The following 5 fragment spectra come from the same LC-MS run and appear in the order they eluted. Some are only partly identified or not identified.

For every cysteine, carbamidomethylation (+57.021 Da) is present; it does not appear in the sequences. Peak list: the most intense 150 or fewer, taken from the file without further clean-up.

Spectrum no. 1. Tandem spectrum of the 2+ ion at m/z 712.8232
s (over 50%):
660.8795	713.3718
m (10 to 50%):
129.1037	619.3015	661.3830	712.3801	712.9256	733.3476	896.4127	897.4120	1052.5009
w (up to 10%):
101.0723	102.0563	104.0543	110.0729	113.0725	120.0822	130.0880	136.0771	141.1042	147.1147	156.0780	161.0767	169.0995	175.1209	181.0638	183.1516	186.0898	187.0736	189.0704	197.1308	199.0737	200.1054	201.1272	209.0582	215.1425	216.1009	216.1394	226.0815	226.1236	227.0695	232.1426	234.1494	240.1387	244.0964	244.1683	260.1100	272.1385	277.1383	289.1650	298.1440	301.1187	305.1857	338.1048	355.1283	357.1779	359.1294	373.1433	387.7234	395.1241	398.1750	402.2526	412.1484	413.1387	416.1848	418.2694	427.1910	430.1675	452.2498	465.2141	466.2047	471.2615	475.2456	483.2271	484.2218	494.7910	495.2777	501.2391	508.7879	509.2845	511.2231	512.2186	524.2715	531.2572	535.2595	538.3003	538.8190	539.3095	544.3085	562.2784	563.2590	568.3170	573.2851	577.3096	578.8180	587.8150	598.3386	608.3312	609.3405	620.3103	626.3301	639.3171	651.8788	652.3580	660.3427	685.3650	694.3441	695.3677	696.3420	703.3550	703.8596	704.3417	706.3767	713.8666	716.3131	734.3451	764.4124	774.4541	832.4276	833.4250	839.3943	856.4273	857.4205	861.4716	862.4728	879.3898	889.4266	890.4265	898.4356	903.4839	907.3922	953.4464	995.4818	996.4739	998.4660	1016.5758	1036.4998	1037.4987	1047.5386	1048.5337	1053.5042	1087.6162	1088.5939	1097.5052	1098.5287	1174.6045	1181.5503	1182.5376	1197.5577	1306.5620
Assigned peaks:
| m/z | ion |
|---|---|
| 175.1209 | y1 |
| 232.1426 | y2 |
| 289.1650 | y3 |
| 475.2456 | y4 |
| 562.2784 | y5 |
| 619.3015 | y6 |
| 733.3476 | y7 |
| 896.4127 | y8 |
| 995.4818 | y9 |
| 1052.5009 | y10 |
| 1181.5503 | y11 |
| 244.0964 | b2 |
| 373.1433 | b3 |
| 430.1675 | b4 |
| 272.1385 | y3-NH3 |
| 716.3131 | y7-NH3 |
| 879.3898 | y8-NH3 |
| 226.0815 | b2-H2O |
| 227.0695 | b2-NH3 |
| 355.1283 | b3-H2O |
| 412.1484 | b4-H2O |
| 413.1387 | b4-NH3 |
| 511.2231 | b5-H2O |
| 102.0563 | a1 |
| 216.1009 | a2 |
| 301.1187 | int. NEG |
| 136.0771 | imm. Y |
| 620.3103 | y6 13C |
| 734.3451 | y7 13C |
| 897.4120 | y8 13C |
| 1053.5042 | y10 13C |
Potential peptides:
1. ENEGVYNGSWGGR | 0.99
Mods: none; Chemical formula: C60H85N19O22; Precursor mass error: +14.2 ppm; Intensity explained: 27%; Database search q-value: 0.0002

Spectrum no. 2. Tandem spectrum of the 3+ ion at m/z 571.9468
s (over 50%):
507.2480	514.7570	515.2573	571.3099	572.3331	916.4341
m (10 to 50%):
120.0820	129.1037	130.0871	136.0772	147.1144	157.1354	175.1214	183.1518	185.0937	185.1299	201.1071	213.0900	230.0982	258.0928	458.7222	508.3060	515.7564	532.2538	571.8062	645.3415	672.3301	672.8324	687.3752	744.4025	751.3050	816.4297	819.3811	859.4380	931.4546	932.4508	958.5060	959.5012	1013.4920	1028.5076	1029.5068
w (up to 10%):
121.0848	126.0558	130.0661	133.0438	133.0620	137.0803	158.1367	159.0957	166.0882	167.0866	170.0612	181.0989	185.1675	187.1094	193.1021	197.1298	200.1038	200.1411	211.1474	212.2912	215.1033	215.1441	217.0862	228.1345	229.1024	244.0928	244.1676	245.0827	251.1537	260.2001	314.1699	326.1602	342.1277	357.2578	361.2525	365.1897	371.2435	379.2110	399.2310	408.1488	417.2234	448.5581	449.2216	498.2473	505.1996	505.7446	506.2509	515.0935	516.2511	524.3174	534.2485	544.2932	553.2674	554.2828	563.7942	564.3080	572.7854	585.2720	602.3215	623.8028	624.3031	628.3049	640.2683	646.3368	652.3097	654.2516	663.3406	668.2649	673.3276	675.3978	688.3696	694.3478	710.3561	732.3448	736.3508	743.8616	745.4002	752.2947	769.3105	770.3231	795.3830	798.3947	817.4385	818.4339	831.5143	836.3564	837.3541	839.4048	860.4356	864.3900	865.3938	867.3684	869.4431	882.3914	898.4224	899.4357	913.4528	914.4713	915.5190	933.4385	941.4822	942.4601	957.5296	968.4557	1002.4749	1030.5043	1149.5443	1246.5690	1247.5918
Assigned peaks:
| m/z | ion |
|---|---|
| 175.1214 | y1 |
| 371.2435 | y3 |
| 508.3060 | y4 |
| 710.3561 | y6 |
| 839.4048 | y7 |
| 1002.4749 | y8 |
| 1149.5443 | y9 |
| 623.8028 | y10²⁺ |
| 672.3301 | y11²⁺ |
| 448.5581 | y11³⁺ |
| 534.2485 | y13³⁺ |
| 211.1474 | b2 |
| 694.3478 | b6-H2O |
| 183.1518 | a2 |
| 120.0820 | imm. F |
| 133.0438 | imm. C(cam) |
| 136.0772 | imm. Y |
| 121.0848 | imm. F 13C |
| 137.0803 | imm. Y 13C |
| 624.3031 | y10²⁺ 13C |
| 672.8324 | y11²⁺ 13C |
Potential peptides:
1. IPCPPFYESDHPVR | 0.80
2. anything else | 0.20

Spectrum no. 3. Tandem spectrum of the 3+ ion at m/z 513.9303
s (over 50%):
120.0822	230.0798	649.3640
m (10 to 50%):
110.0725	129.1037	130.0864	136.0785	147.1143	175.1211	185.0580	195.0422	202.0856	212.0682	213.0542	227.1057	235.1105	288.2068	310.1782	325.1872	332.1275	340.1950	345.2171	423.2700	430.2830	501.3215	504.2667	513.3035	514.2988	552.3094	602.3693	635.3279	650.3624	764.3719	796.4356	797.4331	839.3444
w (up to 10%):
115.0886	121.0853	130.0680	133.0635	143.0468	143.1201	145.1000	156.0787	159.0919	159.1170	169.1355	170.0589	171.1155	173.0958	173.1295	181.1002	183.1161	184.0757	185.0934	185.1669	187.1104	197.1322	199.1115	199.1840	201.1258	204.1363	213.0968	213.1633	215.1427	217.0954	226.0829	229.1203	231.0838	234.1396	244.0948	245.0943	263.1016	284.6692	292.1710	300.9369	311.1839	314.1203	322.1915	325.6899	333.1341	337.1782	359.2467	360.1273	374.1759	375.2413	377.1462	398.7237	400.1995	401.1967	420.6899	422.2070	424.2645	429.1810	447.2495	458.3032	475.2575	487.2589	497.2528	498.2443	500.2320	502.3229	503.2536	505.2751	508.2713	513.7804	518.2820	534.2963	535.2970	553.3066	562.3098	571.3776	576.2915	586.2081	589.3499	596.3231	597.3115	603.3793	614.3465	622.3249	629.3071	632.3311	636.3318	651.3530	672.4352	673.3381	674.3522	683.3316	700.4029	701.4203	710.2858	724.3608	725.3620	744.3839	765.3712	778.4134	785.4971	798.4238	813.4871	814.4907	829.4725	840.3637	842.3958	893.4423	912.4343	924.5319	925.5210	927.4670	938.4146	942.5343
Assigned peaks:
| m/z | ion |
|---|---|
| 175.1211 | y1 |
| 288.2068 | y2 |
| 359.2467 | y3 |
| 430.2830 | y4 |
| 501.3215 | y5 |
| 602.3693 | y6 |
| 552.3094 | y10²⁺ |
| 839.3444 | b7 |
| 938.4146 | b8 |
| 683.3316 | b13²⁺ |
| 185.0580 | b2-H2O |
| 110.0725 | imm. H |
| 502.3229 | y5 13C |
Potential peptides:
1. DSHPCLEVTAAALR | 0.90
Mods: only the fixed ones; Chemical formula: C64H106N20O22S; Precursor mass error: +11.6 ppm; Intensity explained: 11%; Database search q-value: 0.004

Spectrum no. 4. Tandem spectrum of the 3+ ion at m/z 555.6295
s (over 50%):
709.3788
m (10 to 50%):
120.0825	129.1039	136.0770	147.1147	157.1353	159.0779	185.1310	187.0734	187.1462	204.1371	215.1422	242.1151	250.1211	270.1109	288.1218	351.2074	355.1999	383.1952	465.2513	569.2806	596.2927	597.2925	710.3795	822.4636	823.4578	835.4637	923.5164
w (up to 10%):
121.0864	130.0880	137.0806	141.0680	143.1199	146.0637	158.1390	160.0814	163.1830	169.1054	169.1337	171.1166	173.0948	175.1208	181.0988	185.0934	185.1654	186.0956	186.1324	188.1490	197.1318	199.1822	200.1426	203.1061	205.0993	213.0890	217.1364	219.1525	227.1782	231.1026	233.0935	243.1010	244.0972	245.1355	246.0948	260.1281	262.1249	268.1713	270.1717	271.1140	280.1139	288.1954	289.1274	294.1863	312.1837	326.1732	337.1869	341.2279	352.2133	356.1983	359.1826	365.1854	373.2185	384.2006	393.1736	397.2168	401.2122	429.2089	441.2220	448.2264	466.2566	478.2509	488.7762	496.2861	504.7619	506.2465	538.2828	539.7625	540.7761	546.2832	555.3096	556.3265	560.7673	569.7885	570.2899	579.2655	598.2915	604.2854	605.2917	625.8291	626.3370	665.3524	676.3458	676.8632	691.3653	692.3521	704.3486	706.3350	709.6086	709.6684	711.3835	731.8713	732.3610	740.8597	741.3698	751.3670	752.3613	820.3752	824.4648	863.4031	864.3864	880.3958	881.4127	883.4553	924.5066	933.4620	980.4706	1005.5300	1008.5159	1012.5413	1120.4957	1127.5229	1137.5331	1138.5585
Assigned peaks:
| m/z | ion |
|---|---|
| 147.1147 | y1 |
| 569.2806 | y4 |
| 706.3350 | y5 |
| 820.3752 | y6 |
| 933.4620 | y7 |
| 540.7761 | y8²⁺ |
| 1137.5331 | y9 |
| 625.8291 | y10²⁺ |
| 676.3458 | y11²⁺ |
| 740.8597 | y12²⁺ |
| 185.1310 | b2 |
| 129.1039 | y1-H2O |
| 130.0880 | y1-NH3 |
| 560.7673 | y9-NH3²⁺ |
| 731.8713 | y12-H2O²⁺ |
| 732.3610 | y12-NH3²⁺ |
| 751.3670 | b13-NH3²⁺ |
| 157.1353 | a2 |
| 120.0825 | imm. F |
| 136.0770 | imm. Y |
| 121.0864 | imm. F 13C |
| 137.0806 | imm. Y 13C |
| 158.1390 | a2 13C |
| 186.1324 | b2 13C |
Potential peptides:
1. ALETLGFLNHYQMK | 0.95
Mods: none; Chemical formula: C76H117N19O21S; Precursor mass error: +16.5 ppm; Intensity explained: 18%; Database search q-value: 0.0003

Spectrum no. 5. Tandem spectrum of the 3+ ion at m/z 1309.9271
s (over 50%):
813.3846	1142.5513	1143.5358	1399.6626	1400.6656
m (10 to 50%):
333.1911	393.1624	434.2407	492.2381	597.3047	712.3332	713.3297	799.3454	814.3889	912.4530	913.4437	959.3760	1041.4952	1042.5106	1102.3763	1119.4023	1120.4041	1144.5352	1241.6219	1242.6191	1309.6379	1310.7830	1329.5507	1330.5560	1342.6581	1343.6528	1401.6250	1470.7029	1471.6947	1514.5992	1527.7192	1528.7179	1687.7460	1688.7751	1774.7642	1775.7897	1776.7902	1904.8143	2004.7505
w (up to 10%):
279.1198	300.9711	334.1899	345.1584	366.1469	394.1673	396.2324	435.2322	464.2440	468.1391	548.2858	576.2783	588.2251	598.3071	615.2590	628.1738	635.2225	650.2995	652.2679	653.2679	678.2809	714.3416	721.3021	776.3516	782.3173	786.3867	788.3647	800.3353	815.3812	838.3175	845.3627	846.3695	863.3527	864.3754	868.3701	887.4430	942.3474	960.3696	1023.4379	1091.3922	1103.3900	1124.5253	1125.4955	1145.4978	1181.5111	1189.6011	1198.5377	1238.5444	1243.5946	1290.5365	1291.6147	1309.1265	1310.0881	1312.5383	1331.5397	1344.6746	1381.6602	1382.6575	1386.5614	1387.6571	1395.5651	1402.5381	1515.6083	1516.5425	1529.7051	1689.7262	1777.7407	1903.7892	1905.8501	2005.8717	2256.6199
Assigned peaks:
| m/z | ion |
|---|---|
| 333.1911 | y3 |
| 434.2407 | y4 |
| 597.3047 | y5 |
| 712.3332 | y6 |
| 813.3846 | y7 |
| 912.4530 | y8 |
| 1041.4952 | y9 |
| 1142.5513 | y10 |
| 1241.6219 | y11 |
| 1342.6581 | y12 |
| 1399.6626 | y13 |
| 1470.7029 | y14 |
| 1527.7192 | y15 |
| 1687.7460 | y16 |
| 279.1198 | b2 |
| 393.1624 | b3 |
| 492.2381 | b4 |
| 652.2679 | b5 |
| 799.3454 | b6 |
| 959.3760 | b7 |
| 1119.4023 | b8 |
| 1402.5381 | b11 |
| 1124.5253 | y10-H2O |
| 1125.4955 | y10-NH3 |
| 1381.6602 | y13-H2O |
| 782.3173 | b6-NH3 |
| 942.3474 | b7-NH3 |
| 1102.3763 | b8-NH3 |
| 1903.7892 | b16-NH3 |
| 468.1391 | int. CFC |
| 628.1738 | int. CFCC |
| 394.1673 | b3 13C |
| 598.3071 | y5 13C |
| 653.2679 | b5 13C |
| 814.3889 | y7 13C |
| 1120.4041 | b8 13C |
| 1242.6191 | y11 13C |
| 1343.6528 | y12 13C |
| 1382.6575 | y13-H2O 13C |
| 1400.6656 | y13 13C |
| 1471.6947 | y14 13C |
| 1528.7179 | y15 13C |
Potential peptides:
1. FMNVCFCCP(+15.99)IGQGYGLTESCGAGTVTEVTDYTTGR as its M+3 isotope | 0.90
Mods: oxidation on P9; Chemical formula: C164H250N44O58S5; Intensity explained: 57%

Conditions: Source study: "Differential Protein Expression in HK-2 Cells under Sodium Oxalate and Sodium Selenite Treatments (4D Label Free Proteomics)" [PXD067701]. The biological material was derived from Homo sapiens. Human proximal tubular HK-2 cells were exposed to sodium oxalate (with sodium selenite also studied) to investigate oxalate-induced injury and ferroptosis by label-free proteomics. These runs hold untreated HK-2 cells and sodium oxalate-treated cells, three replicates each. Conditions of this sample: strain: HK-2; material: cells; treatment: sodium oxalate. Digest: trypsin. Precursors were fragmented using HCD; instrument: Q Exactive.